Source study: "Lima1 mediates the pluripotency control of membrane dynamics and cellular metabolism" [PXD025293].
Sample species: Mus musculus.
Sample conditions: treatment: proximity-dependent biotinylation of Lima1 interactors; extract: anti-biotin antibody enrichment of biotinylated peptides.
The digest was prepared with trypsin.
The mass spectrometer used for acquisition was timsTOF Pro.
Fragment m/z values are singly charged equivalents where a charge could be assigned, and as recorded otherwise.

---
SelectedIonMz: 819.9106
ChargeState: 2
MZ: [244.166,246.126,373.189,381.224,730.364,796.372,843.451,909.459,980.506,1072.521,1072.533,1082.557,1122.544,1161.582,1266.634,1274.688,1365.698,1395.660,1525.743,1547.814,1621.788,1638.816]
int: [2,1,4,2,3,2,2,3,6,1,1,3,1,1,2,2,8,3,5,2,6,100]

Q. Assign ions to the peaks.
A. 244.166 y2; 381.224 y3; 730.364 y5; 843.451 y6; 980.506 y7; 1266.634 y10; 1365.698 y11; 1525.743 y12; 373.189 b3; 796.372 b7; 909.459 b8; 1072.521 b9; 1395.660 b11; 246.126 a2; 1638.816 p

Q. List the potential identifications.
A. IC[Carbamidomethyl]VANTHLYWHPK (prob. 99%)

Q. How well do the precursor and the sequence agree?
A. Calc. m/z 819.9141, error -4.3 ppm.

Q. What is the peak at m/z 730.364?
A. m/z 730.364 represents y5, namely the last 5 residues (YWHPK), charge 1+.